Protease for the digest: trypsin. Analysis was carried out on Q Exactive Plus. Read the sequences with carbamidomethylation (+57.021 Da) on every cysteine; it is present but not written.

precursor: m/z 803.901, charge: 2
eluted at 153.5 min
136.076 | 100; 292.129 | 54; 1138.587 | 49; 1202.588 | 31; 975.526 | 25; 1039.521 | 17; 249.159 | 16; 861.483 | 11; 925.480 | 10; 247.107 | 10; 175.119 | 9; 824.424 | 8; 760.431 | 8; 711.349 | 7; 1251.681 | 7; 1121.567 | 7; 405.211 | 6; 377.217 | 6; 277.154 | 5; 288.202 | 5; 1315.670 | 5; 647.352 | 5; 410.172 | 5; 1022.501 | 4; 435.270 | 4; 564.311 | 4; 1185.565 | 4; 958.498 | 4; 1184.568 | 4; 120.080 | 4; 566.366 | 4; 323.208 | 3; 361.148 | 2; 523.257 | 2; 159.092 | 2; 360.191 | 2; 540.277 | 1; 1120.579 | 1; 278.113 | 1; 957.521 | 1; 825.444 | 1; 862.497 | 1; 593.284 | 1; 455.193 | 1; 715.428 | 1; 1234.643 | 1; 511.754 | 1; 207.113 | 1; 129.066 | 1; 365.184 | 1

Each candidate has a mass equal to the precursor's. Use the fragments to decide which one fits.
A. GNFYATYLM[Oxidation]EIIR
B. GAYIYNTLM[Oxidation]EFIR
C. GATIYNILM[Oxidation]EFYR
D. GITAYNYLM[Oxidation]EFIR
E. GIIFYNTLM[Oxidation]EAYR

B = GAYIYNTLM[Oxidation]EFIR.

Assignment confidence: almost certain, 99%
Labelled peaks:
136.076 → Imm-Y
292.129 → b3
1138.587 → y9-CH4SO
1202.588 → y9
975.526 → y8-CH4SO
1039.521 → y8
249.159 → YI-CO internal
861.483 → y7-CH4SO
925.480 → y7
175.119 → y1
824.424 → y6
760.431 → y6-CH4SO
711.349 → y5
405.211 → b4
377.217 → a4
277.154 → YI internal
288.202 → y2
1315.670 → y10
647.352 → y5-CH4SO
1022.501 → y8-NH3
435.270 → y3
564.311 → y4
1185.565 → y9-NH3
1184.568 → y9-H2O
120.080 → Imm-F
278.113 → YN internal
593.284 → y9-NH3++
511.754 → y8-NH3++
129.066 → b2